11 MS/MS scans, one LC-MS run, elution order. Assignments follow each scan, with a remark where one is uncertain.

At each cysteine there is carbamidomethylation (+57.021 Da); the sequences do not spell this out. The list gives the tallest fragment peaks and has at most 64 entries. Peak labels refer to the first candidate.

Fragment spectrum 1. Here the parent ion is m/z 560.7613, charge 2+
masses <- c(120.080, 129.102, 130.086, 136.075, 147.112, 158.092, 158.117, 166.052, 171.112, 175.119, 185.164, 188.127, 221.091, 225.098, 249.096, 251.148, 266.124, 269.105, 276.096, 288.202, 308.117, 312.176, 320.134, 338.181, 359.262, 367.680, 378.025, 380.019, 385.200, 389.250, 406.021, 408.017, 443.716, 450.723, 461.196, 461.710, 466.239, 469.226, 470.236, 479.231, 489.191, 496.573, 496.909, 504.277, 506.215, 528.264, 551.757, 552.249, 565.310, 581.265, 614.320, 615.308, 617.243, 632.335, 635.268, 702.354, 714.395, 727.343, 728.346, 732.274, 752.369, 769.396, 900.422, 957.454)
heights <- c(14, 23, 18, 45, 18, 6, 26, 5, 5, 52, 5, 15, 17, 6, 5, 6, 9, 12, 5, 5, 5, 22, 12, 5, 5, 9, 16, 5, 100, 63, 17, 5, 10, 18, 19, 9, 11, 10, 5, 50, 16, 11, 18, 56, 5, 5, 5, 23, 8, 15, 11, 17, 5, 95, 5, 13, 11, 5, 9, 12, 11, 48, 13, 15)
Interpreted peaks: 175.119 -> y1 +R | 288.202 -> y2 +L | 389.250 -> y3 +T | 504.277 -> y4 +N[Deamidated] | 632.335 -> y5 +Q | 769.396 -> y6 +H | 385.200 -> y6 2+ | 450.723 -> y7 2+ +M | 957.454 -> y8 +G | 479.231 -> y8 2+ | 221.091 -> b2 +YG | 489.191 -> b4 +MH | 617.243 -> b5 +Q | 732.274 -> b6 +N[Deamidated] | 158.092 -> y1-NH3 | 614.320 -> y5-H2O | 615.308 -> y5-NH3 | 752.369 -> y6-NH3 | 461.196 -> a4 | 551.757 -> precursor-H2O 2+ | 552.249 -> precursor-NH3 2+ | 266.124 -> HQ internal | 269.105 -> MH internal | 136.075 -> imm. Y
Candidates:
1. YGMHQN[Deamidated]TLR (0.99)
Chemical formula: C47H73N15O15S | Monoisotopic mass: 1119.5131 Da | Mass error: -4.5 ppm | Organism: Homo sapiens | Observed mass: 1119.508 Da

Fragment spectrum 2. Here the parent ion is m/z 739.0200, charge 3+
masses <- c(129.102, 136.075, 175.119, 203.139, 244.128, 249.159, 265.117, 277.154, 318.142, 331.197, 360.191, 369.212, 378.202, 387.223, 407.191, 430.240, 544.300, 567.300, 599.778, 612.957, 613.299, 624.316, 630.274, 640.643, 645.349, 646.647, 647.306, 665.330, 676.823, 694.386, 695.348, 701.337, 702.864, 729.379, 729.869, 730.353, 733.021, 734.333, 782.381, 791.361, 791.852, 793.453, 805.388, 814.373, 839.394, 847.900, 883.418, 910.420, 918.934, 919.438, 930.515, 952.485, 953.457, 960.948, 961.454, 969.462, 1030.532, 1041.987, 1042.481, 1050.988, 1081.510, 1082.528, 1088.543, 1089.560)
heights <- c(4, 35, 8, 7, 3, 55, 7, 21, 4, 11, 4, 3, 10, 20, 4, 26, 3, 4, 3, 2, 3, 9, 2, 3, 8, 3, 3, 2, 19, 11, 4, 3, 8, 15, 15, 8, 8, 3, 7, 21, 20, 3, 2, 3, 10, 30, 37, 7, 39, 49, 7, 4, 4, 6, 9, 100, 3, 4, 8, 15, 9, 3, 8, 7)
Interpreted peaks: 175.119 -> y1 +R | 430.240 -> y4 +PAS | 567.300 -> y5 +H | 624.316 -> y6 +G | 782.381 -> y8 +SA | 953.457 -> y11 +GGG | 1081.510 -> y12 +Q | 676.823 -> y14 2+ +RD | 734.333 -> y15 2+ +D | 791.361 -> y16 2+ +N | 847.900 -> y17 2+ +L | 883.418 -> y18 2+ +A | 918.934 -> y19 2+ +A | 612.957 -> y19 3+ | 969.462 -> y20 2+ +T | 646.647 -> y20 3+ | 1050.988 -> y21 2+ +Y | 277.154 -> b2 +IY | 378.202 -> b3 +T | 839.394 -> y17-NH3 2+ | 910.420 -> y19-NH3 2+ | 960.948 -> y20-NH3 2+ | 1041.987 -> y21-H2O 2+ | 1042.481 -> y21-NH3 2+ | 360.191 -> b3-H2O | 249.159 -> a2 | 733.021 -> precursor-NH3 3+ | 244.128 -> TAA internal | 265.117 -> YT internal | 407.191 -> YTAA internal | 136.075 -> imm. Y | 919.438 -> y19 2+ isotope | 961.454 -> y20-NH3 2+ isotope
Candidates:
1. IYTAALNDRDQGGGSAGHPASR selected as M+1 (0.90)
Chemical formula: C91H144N32O33 | Monoisotopic mass: 2213.0574 Da | Organism: Homo sapiens | Observed mass: 2214.038 Da (M+1 peak)

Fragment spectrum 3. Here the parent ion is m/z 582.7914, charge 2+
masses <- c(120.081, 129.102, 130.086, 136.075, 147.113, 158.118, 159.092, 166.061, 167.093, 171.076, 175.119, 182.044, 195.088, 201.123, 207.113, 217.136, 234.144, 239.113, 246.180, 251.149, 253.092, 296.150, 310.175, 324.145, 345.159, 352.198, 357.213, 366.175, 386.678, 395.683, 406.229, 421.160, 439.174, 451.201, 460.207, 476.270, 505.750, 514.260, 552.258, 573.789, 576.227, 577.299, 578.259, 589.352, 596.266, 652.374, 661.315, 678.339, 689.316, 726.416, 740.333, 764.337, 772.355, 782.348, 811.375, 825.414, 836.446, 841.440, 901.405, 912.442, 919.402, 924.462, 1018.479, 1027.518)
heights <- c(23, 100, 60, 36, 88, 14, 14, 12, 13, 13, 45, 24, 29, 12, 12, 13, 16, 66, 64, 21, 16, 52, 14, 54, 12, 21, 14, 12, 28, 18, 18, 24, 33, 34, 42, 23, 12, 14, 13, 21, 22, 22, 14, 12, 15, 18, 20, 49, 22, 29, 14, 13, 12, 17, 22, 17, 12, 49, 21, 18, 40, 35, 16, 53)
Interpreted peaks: 147.113 -> y1 +K | 246.180 -> y2 +V | 476.270 -> y4 +TQ[Deamidated] | 589.352 -> y5 +L | 726.416 -> y6 +H | 841.440 -> y7 +D | 1027.518 -> y8 +W | 514.260 -> y8 2+ | 324.145 -> b2 +HW | 439.174 -> b3 +D | 576.227 -> b4 +H | 689.316 -> b5 +L | 345.159 -> b5 2+ | 395.683 -> b6 2+ +T | 919.402 -> b7 +Q[Deamidated] | 460.207 -> b7 2+ | 1018.479 -> b8 +V | 129.102 -> y1-H2O | 130.086 -> y1-NH3 | 357.213 -> y3-H2O | 505.750 -> y8-NH3 2+ | 421.160 -> b3-H2O | 772.355 -> b6-H2O | 386.678 -> b6-H2O 2+ | 901.405 -> b7-H2O | 451.201 -> b7-H2O 2+ | 296.150 -> a2 | 661.315 -> a5 | 573.789 -> precursor-H2O 2+ | 251.149 -> HL internal | 253.092 -> DH internal | 352.198 -> HLT internal | 366.175 -> DHL internal | 552.258 -> WDHL internal | 159.092 -> imm. W
Candidates:
1. HWDHLTQ[Deamidated]VK (0.99)
Chemical formula: C53H77N15O15 | Monoisotopic mass: 1163.5724 Da | Mass error: -3.5 ppm | Organism: Homo sapiens | Observed mass: 1163.568 Da

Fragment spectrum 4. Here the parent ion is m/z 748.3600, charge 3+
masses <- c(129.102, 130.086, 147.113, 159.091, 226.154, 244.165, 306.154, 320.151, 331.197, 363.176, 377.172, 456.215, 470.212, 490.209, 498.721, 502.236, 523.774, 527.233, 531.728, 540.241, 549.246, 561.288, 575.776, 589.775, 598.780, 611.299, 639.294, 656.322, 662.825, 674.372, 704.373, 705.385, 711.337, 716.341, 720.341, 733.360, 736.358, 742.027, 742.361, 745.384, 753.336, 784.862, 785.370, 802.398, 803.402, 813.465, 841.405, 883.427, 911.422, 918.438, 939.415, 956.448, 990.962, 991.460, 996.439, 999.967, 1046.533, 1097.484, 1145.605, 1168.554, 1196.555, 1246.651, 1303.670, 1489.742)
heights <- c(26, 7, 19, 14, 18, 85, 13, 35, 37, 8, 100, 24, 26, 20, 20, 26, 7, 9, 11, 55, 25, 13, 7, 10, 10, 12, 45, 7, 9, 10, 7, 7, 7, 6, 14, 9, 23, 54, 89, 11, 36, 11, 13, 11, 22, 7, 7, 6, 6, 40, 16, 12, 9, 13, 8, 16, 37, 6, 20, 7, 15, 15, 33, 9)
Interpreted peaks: 147.113 -> y1 +K | 244.165 -> y2 +P | 331.197 -> y3 +S | 561.288 -> y5 +TE | 674.372 -> y6 +L | 918.438 -> y8 +DE | 1046.533 -> y9 +K | 523.774 -> y9 2+ | 1145.605 -> y10 +V | 1246.651 -> y11 +T | 1303.670 -> y12 +G | 1489.742 -> y13 +W | 745.384 -> y13 2+ | 802.398 -> y14 2+ +N | 502.236 -> b6 | 639.294 -> b7 +H | 320.151 -> b7 2+ | 753.336 -> b8 +N | 377.172 -> b8 2+ | 939.415 -> b9 +W | 470.212 -> b9 2+ | 996.439 -> b10 +G | 498.721 -> b10 2+ | 1097.484 -> b11 +T | 549.246 -> b11 2+ | 1196.555 -> b12 +V | 598.780 -> b12 2+ | 662.825 -> b13 2+ +K | 720.341 -> b14 2+ +D | 784.862 -> b15 2+ +E | 841.405 -> b16 2+ +L | 956.448 -> b18 2+ +TE | 999.967 -> b19 2+ +S | 129.102 -> y1-H2O | 130.086 -> y1-NH3 | 226.154 -> y2-H2O | 490.209 -> b10-NH3 2+ | 540.241 -> b11-H2O 2+ | 589.775 -> b12-H2O 2+ | 711.337 -> b14-H2O 2+ | 990.962 -> b19-H2O 2+ | 991.460 -> b19-NH3 2+ | 611.299 -> a7 | 911.422 -> a9 | 1168.554 -> a12 | 742.027 -> precursor-H2O 3+ | 742.361 -> precursor-NH3 3+ | 159.091 -> imm. W | 785.370 -> b15 2+ isotope
Candidates:
1. RGGSGSHNWGTVKDELTESPK selected as M+1 (0.90)
Chemical formula: C94H148N30O34 | Monoisotopic mass: 2241.0774 Da | Organism: Homo sapiens | Observed mass: 2242.058 Da (M+1 peak)

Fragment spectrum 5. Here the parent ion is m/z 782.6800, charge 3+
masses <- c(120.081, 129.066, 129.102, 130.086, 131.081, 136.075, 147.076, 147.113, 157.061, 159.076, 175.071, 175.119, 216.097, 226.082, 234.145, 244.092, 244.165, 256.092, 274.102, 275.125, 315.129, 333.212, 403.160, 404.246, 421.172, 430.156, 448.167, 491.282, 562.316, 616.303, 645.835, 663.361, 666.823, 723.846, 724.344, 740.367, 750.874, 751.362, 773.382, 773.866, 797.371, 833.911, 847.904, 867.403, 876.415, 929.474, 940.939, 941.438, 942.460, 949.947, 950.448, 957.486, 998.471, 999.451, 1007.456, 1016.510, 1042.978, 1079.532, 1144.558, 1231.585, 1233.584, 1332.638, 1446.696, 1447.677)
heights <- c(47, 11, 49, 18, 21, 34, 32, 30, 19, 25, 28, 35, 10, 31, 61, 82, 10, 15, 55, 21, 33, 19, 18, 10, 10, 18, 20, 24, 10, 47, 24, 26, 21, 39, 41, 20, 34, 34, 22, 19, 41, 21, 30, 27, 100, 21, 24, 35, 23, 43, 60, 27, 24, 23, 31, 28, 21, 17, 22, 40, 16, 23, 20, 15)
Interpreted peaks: 147.113 -> y1 +K | 234.145 -> y2 +S | 333.212 -> y3 +V | 404.246 -> y4 +A | 491.282 -> y5 +S | 562.316 -> y6 +A | 663.361 -> y7 +T | 929.474 -> y9 +HQ[Deamidated] | 1016.510 -> y10 +S | 1144.558 -> y11 +Q | 1231.585 -> y12 +S | 616.303 -> y12 2+ | 1332.638 -> y13 +T | 666.823 -> y13 2+ | 1446.696 -> y14 +N | 723.846 -> y14 2+ | 797.371 -> y15 2+ +F | 847.904 -> y16 2+ +T | 876.415 -> y17 2+ +G | 949.947 -> y18 2+ +F | 1007.456 -> y19 2+ +D | 1042.978 -> y20 2+ +A | 175.071 -> b2 +SS | 448.167 -> b5 +SAD | 129.102 -> y1-H2O | 130.086 -> y1-NH3 | 867.403 -> y17-H2O 2+ | 940.939 -> y18-H2O 2+ | 941.438 -> y18-NH3 2+ | 157.061 -> b2-H2O | 244.092 -> b3-H2O | 315.129 -> b4-H2O | 430.156 -> b5-H2O | 147.076 -> a2 | 131.081 -> SA-CO internal | 159.076 -> SA internal | 216.097 -> NT internal | 256.092 -> SAD-H2O internal | 274.102 -> SAD internal | 421.172 -> SADF internal | 120.081 -> imm. F | 724.344 -> y14 2+ isotope | 950.448 -> y18 2+ isotope
Candidates:
1. SSSADFGTFNTSQSHQ[Deamidated]TASAVSK (0.90)
Chemical formula: C97H148N28O40 | Monoisotopic mass: 2345.0408 Da | Mass error: -9.6 ppm | Organism: Homo sapiens | Observed mass: 2345.018 Da

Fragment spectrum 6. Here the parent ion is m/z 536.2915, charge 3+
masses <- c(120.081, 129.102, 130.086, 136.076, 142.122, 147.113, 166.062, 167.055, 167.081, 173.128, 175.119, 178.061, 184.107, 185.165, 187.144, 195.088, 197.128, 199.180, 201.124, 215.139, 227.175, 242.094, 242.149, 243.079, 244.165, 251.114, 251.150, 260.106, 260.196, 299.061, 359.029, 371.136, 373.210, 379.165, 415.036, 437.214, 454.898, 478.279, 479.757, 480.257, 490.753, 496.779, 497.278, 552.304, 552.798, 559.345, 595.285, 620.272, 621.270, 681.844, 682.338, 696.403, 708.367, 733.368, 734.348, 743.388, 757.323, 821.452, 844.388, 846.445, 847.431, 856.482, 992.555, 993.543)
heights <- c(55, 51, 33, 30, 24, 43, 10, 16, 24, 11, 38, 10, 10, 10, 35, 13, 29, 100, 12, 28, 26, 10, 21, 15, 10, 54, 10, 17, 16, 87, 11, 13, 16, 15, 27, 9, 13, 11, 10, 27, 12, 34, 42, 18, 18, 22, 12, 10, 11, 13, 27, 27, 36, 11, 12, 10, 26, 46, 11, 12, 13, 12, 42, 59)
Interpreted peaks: 147.113 -> y1 +K | 260.196 -> y2 +I | 187.144 -> y3 2+ +I | 559.345 -> y5 +GE | 696.403 -> y6 +H | 992.555 -> y9 +PAQ | 496.779 -> y9 2+ | 227.175 -> b2 +LL | 129.102 -> y1-H2O | 130.086 -> y1-NH3 | 681.844 -> y12-H2O 2+ | 682.338 -> y12-NH3 2+ | 199.180 -> a2 | 437.214 -> HGEI internal | 497.278 -> y9 2+ isotope
Candidates:
1. LLQMQ[Deamidated]PAQHGEIIK (0.40)
2. LLQ[Deamidated]MQPAQHGEIIK (0.35)
3. LLQMQPAQ[Deamidated]HGEIIK (0.10)
4. LLQMQPAQHGEIIK selected as M+1 (0.10)
Observed mass: 1605.853 Da

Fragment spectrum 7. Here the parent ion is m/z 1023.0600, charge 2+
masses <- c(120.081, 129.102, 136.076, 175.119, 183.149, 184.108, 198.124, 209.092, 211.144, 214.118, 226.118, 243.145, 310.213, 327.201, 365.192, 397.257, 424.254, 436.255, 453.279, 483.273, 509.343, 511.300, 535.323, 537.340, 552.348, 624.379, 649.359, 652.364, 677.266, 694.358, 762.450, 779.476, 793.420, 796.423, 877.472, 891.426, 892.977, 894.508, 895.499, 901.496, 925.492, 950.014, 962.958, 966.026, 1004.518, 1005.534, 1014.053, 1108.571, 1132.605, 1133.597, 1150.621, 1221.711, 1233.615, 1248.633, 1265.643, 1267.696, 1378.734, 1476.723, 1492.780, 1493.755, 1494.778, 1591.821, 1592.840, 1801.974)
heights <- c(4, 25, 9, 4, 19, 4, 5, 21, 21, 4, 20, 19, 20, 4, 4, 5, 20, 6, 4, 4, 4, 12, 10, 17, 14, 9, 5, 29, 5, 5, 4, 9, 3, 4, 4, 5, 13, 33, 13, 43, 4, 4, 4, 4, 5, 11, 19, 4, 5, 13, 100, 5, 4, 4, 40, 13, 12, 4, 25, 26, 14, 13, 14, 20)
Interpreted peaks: 397.257 -> y3 +HLK | 511.300 -> y4 +N | 624.379 -> y5 +L | 925.492 -> y8 +TAE | 1150.621 -> y10 +PQ | 1265.643 -> y11 +D | 1378.734 -> y12 +I | 1492.780 -> y13 +N | 1591.821 -> y14 +V | 796.423 -> y14 2+ | 1801.974 -> y16 +PI | 901.496 -> y16 2+ | 243.145 -> b2 +NK | 453.279 -> b4 +PI | 552.348 -> b5 +V | 779.476 -> b7 +NI | 894.508 -> b8 +D | 892.977 -> b16 2+ | 129.102 -> y1-H2O | 1132.605 -> y10-H2O | 1133.597 -> y10-NH3 | 1248.633 -> y11-NH3 | 226.118 -> b2-NH3 | 436.255 -> b4-NH3 | 535.323 -> b5-NH3 | 649.359 -> b6-NH3 | 762.450 -> b7-NH3 | 877.472 -> b8-NH3 | 1014.053 -> precursor-NH3 2+ | 183.149 -> PI-CO internal | 211.144 -> PI internal | 214.118 -> VN internal | 310.213 -> PIV internal | 327.201 -> IVN internal | 365.192 -> LNH internal | 424.254 -> PIVN internal | 537.340 -> PIVNI internal | 652.364 -> PIVNID internal
Candidates:
1. NKPIVNIDPQTAELNHLK selected as M+1 (0.90)
Chemical formula: C90H150N26O28 | Monoisotopic mass: 2043.1113 Da | Organism: Homo sapiens | Observed mass: 2044.105 Da (M+1 peak)

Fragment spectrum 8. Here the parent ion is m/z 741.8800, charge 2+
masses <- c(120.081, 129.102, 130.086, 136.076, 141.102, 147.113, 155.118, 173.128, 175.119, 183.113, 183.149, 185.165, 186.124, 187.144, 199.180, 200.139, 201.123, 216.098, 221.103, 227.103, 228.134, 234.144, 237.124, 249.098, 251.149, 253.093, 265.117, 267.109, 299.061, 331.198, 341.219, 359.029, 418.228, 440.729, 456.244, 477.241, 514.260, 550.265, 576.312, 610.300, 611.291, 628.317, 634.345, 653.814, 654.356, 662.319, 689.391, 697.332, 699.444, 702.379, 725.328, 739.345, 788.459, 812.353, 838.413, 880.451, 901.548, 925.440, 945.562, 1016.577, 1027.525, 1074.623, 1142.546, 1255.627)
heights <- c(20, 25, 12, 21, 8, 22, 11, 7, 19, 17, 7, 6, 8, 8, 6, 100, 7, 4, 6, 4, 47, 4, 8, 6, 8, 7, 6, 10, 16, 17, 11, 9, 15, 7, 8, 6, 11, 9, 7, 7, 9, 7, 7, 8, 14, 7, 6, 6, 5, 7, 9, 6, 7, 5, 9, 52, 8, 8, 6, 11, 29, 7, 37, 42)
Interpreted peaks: 147.113 -> y1 +K | 234.144 -> y2 +S | 331.198 -> y3 +P | 418.228 -> y4 +S | 654.356 -> y6 +HV | 880.451 -> y8 +PQ[Deamidated] | 440.729 -> y8 2+ | 1027.525 -> y9 +F | 514.260 -> y9 2+ | 1142.546 -> y10 +D | 1255.627 -> y11 +L | 628.317 -> y11 2+ | 228.134 -> b2 +NI | 341.219 -> b3 +L | 456.244 -> b4 +D | 129.102 -> y1-H2O | 130.086 -> y1-NH3 | 200.139 -> a2 | 227.103 -> PQ[Deamidated] internal | 267.109 -> Q[Deamidated]H internal | 550.265 -> PQ[Deamidated]HVS internal | 120.081 -> imm. F
Candidates:
1. NILDFPQ[Deamidated]HVSPSK (0.99)
Chemical formula: C67H103N17O21 | Monoisotopic mass: 1481.7514 Da | Mass error: -4.0 ppm | Organism: Homo sapiens | Observed mass: 1481.745 Da

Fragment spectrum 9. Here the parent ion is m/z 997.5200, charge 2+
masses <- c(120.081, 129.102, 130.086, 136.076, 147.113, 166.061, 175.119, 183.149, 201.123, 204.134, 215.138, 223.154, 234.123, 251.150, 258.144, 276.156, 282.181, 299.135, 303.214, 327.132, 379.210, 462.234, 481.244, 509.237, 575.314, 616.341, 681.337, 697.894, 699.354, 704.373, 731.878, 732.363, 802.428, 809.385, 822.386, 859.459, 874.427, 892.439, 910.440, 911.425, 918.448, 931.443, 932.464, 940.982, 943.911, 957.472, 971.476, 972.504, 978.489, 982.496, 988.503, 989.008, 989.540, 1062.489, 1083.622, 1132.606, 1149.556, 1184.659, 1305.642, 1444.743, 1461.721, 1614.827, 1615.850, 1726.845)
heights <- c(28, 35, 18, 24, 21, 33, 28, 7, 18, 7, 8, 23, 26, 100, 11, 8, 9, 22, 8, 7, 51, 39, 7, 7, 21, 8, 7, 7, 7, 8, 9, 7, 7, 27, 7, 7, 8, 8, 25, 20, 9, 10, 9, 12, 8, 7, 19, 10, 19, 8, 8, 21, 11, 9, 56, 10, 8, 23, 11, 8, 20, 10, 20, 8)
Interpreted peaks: 147.113 -> y1 +K | 276.156 -> y2 +E | 462.234 -> y3 +W | 575.314 -> y4 +L | 1083.622 -> y9 | 1184.659 -> y10 +T | 1614.827 -> y14 | 251.150 -> b2 +IH | 379.210 -> b3 +Q | 681.337 -> b6 +STN | 809.385 -> b7 +Q | 910.440 -> b8 +T | 1305.642 -> b12 | 859.459 -> b15 2+ +LLW | 129.102 -> y1-H2O | 130.086 -> y1-NH3 | 258.144 -> y2-H2O | 892.439 -> b8-H2O | 223.154 -> a2 | 988.503 -> precursor-NH3 2+ | 282.181 -> PAL internal | 989.008 -> precursor-NH3 2+ isotope
Candidates:
1. IHQSTNQTPALNLLWEK selected as M+1 (0.90)
Chemical formula: C89H141N25O27 | Monoisotopic mass: 1992.0429 Da | Organism: Homo sapiens | Observed mass: 1993.025 Da (M+1 peak)

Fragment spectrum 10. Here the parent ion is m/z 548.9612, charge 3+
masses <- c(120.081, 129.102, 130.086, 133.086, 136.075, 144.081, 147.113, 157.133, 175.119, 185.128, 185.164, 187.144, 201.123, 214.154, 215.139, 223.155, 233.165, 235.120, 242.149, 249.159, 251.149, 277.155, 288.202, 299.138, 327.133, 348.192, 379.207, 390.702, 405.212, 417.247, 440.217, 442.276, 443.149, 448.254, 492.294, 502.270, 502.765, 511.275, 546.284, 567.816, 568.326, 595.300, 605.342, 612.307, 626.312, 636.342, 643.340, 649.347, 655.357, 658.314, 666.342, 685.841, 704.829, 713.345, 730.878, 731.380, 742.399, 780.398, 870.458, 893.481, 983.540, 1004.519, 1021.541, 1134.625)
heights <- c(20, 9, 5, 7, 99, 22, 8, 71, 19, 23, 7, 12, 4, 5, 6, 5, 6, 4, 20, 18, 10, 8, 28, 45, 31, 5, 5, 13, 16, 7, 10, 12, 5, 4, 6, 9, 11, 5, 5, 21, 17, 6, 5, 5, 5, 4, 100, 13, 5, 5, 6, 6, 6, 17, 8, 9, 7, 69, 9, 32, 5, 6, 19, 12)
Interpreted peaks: 175.119 -> y1 +R | 288.202 -> y2 +L | 417.247 -> y3 +E | 546.284 -> y4 +Q[Deamidated] | 643.340 -> y5 +P | 780.398 -> y6 +H | 390.702 -> y6 2+ | 893.481 -> y7 +I | 1021.541 -> y8 +Q | 511.275 -> y8 2+ | 1134.625 -> y9 +L | 567.816 -> y9 2+ | 649.347 -> y10 2+ +Y | 730.878 -> y11 2+ +Y | 185.128 -> b2 +AL | 348.192 -> b3 +Y | 626.312 -> y5-NH3 | 1004.519 -> y8-NH3 | 502.270 -> y8-H2O 2+ | 502.765 -> y8-NH3 2+ | 157.133 -> a2 | 214.154 -> LQ-CO internal | 223.155 -> IH-CO internal | 235.120 -> HP internal | 242.149 -> LQ internal | 249.159 -> LY-CO internal | 251.149 -> IH internal | 277.155 -> LY internal | 299.138 -> YY-CO internal | 327.133 -> YY internal | 379.207 -> QIH internal | 405.212 -> YLQ internal | 440.217 -> LYY internal | 492.294 -> LQIH internal | 136.075 -> imm. Y | 731.380 -> y11 2+ isotope
Candidates:
1. ALYYLQIHPQ[Deamidated]ELR (0.99)
Chemical formula: C77H117N19O21 | Monoisotopic mass: 1643.8671 Da | Mass error: -3.3 ppm | Organism: Homo sapiens | Observed mass: 1643.862 Da

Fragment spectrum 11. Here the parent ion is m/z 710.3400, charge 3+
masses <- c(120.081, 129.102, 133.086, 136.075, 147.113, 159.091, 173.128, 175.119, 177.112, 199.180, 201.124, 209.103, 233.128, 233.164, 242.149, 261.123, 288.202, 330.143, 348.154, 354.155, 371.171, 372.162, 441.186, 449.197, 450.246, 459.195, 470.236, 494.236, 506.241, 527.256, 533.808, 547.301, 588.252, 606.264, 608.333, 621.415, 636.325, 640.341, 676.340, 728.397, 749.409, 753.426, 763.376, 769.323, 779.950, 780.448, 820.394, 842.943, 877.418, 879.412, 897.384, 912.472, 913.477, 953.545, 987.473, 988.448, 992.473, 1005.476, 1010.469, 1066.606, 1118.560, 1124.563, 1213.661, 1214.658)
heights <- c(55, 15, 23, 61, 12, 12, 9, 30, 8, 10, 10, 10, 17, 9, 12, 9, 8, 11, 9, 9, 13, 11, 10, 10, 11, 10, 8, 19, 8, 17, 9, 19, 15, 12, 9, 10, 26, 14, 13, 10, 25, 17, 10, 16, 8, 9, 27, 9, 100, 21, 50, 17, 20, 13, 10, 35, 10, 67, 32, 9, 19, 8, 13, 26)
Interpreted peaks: 175.119 -> y1 +R | 288.202 -> y2 +L | 547.301 -> y4 +QM | 676.340 -> y5 +E | 763.376 -> y6 +S | 820.394 -> y7 +G | 877.418 -> y8 +G | 1005.476 -> y9 +Q | 1118.560 -> y10 +L | 372.162 -> b3 +SFH | 459.195 -> b4 +S | 606.264 -> b5 +F | 769.323 -> b6 +Y | 897.384 -> b7 +Q | 449.197 -> b7 2+ | 1010.469 -> b8 +L | 987.473 -> y9-H2O | 988.448 -> y9-NH3 | 494.236 -> y9-H2O 2+ | 354.155 -> b3-H2O | 441.186 -> b4-H2O | 588.252 -> b5-H2O | 242.149 -> QL internal | 120.081 -> imm. F | 136.075 -> imm. Y
Candidates:
1. SFHSFYQLLQGGSEQMLR selected as M+1 (0.90)
Chemical formula: C95H142N26O28S | Monoisotopic mass: 2127.0208 Da | Organism: Homo sapiens | Observed mass: 2127.998 Da (M+1 peak)

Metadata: Species sampled: Homo sapiens. Conditions of this sample: run type: fraction series; strain: HEK293; material: cells; dose: 250 µg peptide; fraction: 06. Protein digestion was performed with trypsin. The fragments were produced by HCD.